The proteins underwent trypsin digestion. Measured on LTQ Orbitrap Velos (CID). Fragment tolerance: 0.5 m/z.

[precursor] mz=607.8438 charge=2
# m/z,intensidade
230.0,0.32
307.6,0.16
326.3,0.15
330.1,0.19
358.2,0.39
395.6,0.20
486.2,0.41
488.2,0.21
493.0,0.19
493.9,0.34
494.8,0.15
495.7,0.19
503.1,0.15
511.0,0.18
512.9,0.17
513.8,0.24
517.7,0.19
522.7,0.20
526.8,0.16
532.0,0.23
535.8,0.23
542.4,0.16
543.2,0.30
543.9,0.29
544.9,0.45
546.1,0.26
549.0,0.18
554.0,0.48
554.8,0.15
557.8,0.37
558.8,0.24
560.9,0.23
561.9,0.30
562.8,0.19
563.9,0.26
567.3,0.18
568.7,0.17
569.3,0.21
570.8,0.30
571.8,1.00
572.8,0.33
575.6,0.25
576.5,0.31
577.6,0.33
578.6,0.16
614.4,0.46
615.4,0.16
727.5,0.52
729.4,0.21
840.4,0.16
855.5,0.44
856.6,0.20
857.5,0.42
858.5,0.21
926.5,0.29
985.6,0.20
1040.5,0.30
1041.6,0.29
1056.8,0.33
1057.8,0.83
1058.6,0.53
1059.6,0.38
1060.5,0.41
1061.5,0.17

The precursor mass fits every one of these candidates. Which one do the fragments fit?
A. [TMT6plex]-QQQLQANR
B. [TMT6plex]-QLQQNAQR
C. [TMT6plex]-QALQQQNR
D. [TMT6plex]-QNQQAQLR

A, peptide [TMT6plex]-QQQLQANR. Compare the matched b and y ions: 10 for A, 5 for B, 6 for C and 4 for D.

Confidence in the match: 99%
Annotation:
  358.2 b1+
  486.2 b2+
  488.2 y4+
  614.4 b3+
  615.4 b3+ iso1
  727.5 b4+
  729.4 y6+
  840.4 y7-NH3+
  855.5 b5+
  856.6 b5+ iso1
  857.5 y7+
  858.5 y7+ iso1
  926.5 b6+
  1040.5 b7+